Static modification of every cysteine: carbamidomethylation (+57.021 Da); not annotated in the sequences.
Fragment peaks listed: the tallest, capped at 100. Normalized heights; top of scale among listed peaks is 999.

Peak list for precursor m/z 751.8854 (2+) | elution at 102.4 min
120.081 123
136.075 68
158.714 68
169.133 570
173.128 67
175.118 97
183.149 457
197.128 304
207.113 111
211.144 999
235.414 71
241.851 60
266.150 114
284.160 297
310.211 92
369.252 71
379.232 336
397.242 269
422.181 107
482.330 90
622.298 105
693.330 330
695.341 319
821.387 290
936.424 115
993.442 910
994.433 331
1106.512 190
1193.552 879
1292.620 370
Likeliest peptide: LPVSLGDQASISCR, high, 99%
Modifications: only the fixed ones
Formula: C62H107N19O22S
Mass error: +0.2 ppm
Intensity explained: 87%
Bonds covered: 11 of 13
Observed mass: 1501.756 Da
Order not fixed by the main ion series: S10-I11, S12-C13
Peak assignments: 169.133 [int. PV-CO], 175.118 [y1], 183.149 [a2], 197.128 [int. PV], 211.144 [b2], 266.150 [int. PVS-H2O], 284.160 [int. PVS], 310.211 [b3], 379.232 [b4-H2O], 397.242 [b4], 422.181 [y3], 622.298 [y5], 693.330 [y6], 695.341 [y13²⁺], 821.387 [y7], 936.424 [y8], 993.442 [y9], 1106.512 [y10], 1193.552 [y11], 1292.620 [y12]

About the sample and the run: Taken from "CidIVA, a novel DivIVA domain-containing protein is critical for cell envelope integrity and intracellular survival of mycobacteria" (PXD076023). FLAG immunoprecipitation from cell lysates; reduction with TCEP, alkylation with iodoacetamide, trypsin digestion 16 h at 37 °C, C18 cleanup; LC-MS/MS on Orbitrap, Proteome Discoverer results. Sample details: organism: Mycobacterium smegmatis; material: cell lysate immunoprecipitate; treatment: anti-FLAG pull-down; time: 12 h growth. enzyme=trypsin. The mass spectrometer used was orbitrap, with HCD as the fragmentation method.